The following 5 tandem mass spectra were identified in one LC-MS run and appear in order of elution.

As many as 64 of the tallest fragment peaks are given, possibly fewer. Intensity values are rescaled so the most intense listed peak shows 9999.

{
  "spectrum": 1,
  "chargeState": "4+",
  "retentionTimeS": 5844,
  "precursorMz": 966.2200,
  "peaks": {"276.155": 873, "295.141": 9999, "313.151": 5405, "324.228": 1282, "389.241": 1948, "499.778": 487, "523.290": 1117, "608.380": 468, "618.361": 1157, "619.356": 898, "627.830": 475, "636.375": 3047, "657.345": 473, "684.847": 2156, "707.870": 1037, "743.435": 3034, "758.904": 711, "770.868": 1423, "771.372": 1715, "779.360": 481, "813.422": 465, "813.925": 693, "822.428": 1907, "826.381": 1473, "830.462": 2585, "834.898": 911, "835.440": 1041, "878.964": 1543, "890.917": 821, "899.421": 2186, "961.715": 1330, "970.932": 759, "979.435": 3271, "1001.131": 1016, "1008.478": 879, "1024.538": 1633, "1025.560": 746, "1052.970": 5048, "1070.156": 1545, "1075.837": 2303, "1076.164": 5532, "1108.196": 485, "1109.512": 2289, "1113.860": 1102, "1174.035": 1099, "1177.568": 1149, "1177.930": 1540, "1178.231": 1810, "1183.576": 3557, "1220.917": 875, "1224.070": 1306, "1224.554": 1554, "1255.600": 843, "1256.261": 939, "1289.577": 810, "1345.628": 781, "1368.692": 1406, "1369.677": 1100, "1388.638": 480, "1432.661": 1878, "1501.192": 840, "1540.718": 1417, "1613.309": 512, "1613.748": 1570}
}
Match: PSQPLLPQHSSLETQLFC[+57.0215]EQGDGGTEGHSPSGILEK as its M+1 isotope (0.90)
Labelled peaks:
* 295.14 = b3-H2O
* 1076.16 = y30 3+ isotope
* 313.15 = b3
* 1052.97 = y20 2+
* 1183.58 = y33 3+
* 979.44 = y19 2+
* 636.38 = b6
* 743.44 = y7
* 830.46 = y8
* 1075.84 = y30 3+
* 1109.51 = y21 2+
* 899.42 = y18 2+
* 684.85 = y14 2+
* 389.24 = y3
* 822.43 = b15 2+
* 771.37 = y16 2+ isotope
* 1024.54 = y10
* 878.96 = b16 2+
* 826.38 = y17-NH3 2+
* 770.87 = y16 2+
* 1540.72 = y16
* 1368.69 = y14
* 961.72 = precursor-NH3 4+
* 1224.07 = y23 2+
* 324.23 = internal PLL
* 618.36 = b6-H2O
* 523.29 = b5
* 707.87 = b13 2+
* 834.90 = y17 2+
* 619.36 = b6-NH3
* 276.16 = y2
* 890.92 = y18-NH3 2+
* 1345.63 = b25-H2O 2+
* 970.93 = y19-NH3 2+
* 813.93 = b15-NH3 2+
* 499.78 = b9 2+
* 1388.64 = y26 2+
* 627.83 = y12 2+
* 608.38 = a6

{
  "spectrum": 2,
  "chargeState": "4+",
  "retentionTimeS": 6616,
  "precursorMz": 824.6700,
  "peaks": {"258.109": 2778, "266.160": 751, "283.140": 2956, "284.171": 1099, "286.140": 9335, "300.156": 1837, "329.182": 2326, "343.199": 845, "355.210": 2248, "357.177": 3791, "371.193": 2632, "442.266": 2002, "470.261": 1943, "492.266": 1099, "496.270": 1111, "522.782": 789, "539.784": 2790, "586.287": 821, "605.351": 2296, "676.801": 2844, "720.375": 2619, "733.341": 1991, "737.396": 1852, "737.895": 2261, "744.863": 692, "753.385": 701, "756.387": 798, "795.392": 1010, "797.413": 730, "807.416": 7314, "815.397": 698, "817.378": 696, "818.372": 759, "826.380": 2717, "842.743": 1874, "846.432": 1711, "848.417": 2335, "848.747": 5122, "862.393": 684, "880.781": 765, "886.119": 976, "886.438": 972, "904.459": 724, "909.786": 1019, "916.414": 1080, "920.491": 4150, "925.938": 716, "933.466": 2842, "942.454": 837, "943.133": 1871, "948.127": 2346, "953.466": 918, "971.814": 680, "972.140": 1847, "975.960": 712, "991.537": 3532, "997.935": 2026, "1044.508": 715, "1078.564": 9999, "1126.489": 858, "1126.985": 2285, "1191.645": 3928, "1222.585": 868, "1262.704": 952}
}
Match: [+43.0058]-KKVADALTNAVAHVDDMPNALSALSDLHAHK (0.90)
Labelled peaks:
* 1078.56 = y10
* 286.14 = internal VAD
* 807.42 = y7
* 920.49 = y8
* 1191.65 = y11
* 357.18 = internal VADA
* 991.54 = y9
* 283.14 = internal PNA
* 539.78 = y10 2+
* 258.11 = internal ADA
* 371.19 = internal ADAL
* 720.38 = y6
* 329.18 = internal LTN
* 605.35 = y5
* 737.90 = y14 2+ isotope
* 355.21 = y3
* 737.40 = y14 2+
* 300.16 = internal DAL
* 846.43 = b16 2+
* 496.27 = y9 2+
* 284.17 = y2
* 492.27 = y4
* 1262.70 = y12
* 343.20 = internal ALSA
* 880.78 = y25 3+
* 266.16 = y2-H2O
* 904.46 = y26 3+
* 1044.51 = b20-NH3 2+

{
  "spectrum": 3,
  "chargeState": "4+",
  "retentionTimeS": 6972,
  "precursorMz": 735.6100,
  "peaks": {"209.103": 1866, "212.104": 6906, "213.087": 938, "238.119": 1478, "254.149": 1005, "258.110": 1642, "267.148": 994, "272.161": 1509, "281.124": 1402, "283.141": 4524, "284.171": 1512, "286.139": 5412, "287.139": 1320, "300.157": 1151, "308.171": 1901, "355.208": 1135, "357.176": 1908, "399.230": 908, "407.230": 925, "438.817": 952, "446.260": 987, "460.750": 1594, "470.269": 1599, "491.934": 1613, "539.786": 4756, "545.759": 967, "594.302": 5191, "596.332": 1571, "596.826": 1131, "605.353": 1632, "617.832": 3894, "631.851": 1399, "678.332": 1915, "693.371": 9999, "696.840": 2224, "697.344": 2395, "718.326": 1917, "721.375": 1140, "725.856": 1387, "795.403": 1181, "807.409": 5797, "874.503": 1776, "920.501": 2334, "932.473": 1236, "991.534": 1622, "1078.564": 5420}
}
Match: [+42.0106]-ADALTNAVAHVDDMPNALSALSDLHAHK (0.90)
Labelled peaks:
* 807.41 = y7
* 1078.56 = y10
* 539.79 = y10 2+
* 283.14 = internal PNA
* 920.50 = y8
* 308.17 = internal VAH
* 605.35 = y5
* 991.53 = y9
* 491.93 = y14 3+
* 460.75 = y8 2+
* 596.33 = y11 2+
* 284.17 = y2
* 272.16 = internal ALS
* 631.85 = y12 2+
* 300.16 = internal DAL
* 355.21 = y3
* 254.15 = internal ALS-H2O
* 267.15 = y2-NH3

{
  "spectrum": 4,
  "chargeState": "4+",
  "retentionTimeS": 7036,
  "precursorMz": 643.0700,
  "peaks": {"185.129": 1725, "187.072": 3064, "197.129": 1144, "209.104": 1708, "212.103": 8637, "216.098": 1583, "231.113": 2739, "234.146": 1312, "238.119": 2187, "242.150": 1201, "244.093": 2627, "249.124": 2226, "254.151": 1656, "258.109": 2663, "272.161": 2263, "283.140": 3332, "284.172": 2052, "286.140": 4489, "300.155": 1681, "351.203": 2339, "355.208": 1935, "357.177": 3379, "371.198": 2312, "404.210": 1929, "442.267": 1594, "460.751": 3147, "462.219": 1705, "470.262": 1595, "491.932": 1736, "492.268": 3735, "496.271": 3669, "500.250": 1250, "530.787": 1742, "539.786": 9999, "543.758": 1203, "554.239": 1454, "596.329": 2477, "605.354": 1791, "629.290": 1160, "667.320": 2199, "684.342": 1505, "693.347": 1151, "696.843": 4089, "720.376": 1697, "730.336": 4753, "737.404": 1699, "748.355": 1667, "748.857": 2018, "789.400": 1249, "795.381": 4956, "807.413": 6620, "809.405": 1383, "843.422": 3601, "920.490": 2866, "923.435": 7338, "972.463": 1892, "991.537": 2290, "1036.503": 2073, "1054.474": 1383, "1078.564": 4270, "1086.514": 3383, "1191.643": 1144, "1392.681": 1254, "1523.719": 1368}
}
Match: [+42.0106]-TNAVAHVDDMPNALSALSDLHAHK (0.98)
Labelled peaks:
* 539.79 = y10 2+
* 807.41 = y7
* 1078.56 = y10
* 492.27 = y4
* 496.27 = y9 2+
* 283.14 = internal PNA
* 460.75 = y8 2+
* 920.49 = y8
* 258.11 = b2
* 596.33 = y11 2+
* 991.54 = y9
* 272.16 = internal ALS
* 284.17 = y2
* 355.21 = y3
* 404.21 = y7 2+
* 605.35 = y5
* 530.79 = y10-H2O 2+
* 491.93 = y14 3+
* 737.40 = y14 2+
* 720.38 = y6
* 254.15 = internal ALS-H2O
* 809.41 = y23 3+
* 789.40 = y7-H2O
* 242.15 = internal AVA
* 1191.64 = y11

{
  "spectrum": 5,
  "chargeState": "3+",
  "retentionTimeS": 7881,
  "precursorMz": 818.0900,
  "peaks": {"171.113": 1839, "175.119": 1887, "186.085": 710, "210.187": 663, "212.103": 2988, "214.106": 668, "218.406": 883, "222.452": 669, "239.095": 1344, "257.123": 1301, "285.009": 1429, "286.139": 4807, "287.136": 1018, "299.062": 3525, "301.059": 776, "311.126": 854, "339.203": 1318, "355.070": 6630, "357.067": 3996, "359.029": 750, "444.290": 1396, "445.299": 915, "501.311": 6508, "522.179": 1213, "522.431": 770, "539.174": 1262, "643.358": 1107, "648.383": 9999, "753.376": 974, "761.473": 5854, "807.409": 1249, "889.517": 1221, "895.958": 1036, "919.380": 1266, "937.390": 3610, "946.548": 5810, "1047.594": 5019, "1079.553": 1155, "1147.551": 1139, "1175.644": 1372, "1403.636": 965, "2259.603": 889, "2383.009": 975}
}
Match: [+42.0106]-LDLNGGPDDPLQQTGQLFGGLVR (0.90)
Labelled peaks:
* 648.38 = y6
* 501.31 = y5
* 761.47 = y7
* 946.55 = y9
* 1047.59 = y10
* 212.10 = internal GGP
* 175.12 = y1
* 171.11 = internal GL
* 444.29 = y4
* 1175.64 = y11
* 339.20 = internal PLQ
* 257.12 = internal QQ
* 889.52 = y8
* 643.36 = y12-H2O 2+
* 287.14 = internal QTG
* 186.09 = internal GQ

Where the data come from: The sample is from Homo sapiens. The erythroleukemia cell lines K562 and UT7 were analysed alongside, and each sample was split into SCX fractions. Sample conditions: material: cord blood-derived erythroid cells; fraction: SCX fraction 4; method: Q Exactive, label-free. Acquired with HCD fragmentation.